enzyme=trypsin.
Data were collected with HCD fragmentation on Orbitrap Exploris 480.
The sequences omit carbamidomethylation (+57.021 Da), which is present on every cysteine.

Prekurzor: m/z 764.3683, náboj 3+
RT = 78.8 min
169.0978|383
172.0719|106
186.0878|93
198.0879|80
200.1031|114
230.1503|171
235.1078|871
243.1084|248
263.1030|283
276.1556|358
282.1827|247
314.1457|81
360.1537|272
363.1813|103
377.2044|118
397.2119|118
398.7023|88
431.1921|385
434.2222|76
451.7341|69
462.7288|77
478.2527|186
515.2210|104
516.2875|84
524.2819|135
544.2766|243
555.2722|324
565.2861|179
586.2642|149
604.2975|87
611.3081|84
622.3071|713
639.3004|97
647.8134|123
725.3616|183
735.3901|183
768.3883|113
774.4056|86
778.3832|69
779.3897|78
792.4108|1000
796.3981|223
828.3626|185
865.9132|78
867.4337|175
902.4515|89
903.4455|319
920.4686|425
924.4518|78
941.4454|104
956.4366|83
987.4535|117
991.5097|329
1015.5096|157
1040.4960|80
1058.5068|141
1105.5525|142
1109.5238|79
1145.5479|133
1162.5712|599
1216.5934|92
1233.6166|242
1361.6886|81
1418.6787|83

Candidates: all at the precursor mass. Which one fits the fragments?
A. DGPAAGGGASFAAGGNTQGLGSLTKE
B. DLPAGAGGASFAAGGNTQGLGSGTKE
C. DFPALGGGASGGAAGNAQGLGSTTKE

DFPALGGGASGGAAGNAQGLGSTTKE (C). Counting the matched b and y ions gives 2 for A, 5 for B and 18 for C.

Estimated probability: 99%
Matched peaks:
169.0978	int. PA
172.0719	int. GN
186.0878	int. NA
200.1031	int. AQ
230.1503	int. TK
235.1078	a2
243.1084	int. AGN
263.1030	b2
276.1556	y2
282.1827	int. PAL
314.1457	int. NAQ
360.1537	b3
377.2044	y3
431.1921	b4
451.7341	y9-H2O²⁺
478.2527	y4
544.2766	b5
565.2861	y5
604.2975	y6-H2O
622.3071	y6
735.3901	y7
774.4056	y8-H2O
792.4108	y8
865.9132	y21-NH3²⁺
902.4515	y9-H2O
903.4455	y9-NH3
920.4686	y9
987.4535	b12
991.5097	y10
1105.5525	y11
1145.5479	y12-NH3
1162.5712	y12
1216.5934	y13-NH3
1233.6166	y13
1418.6787	y16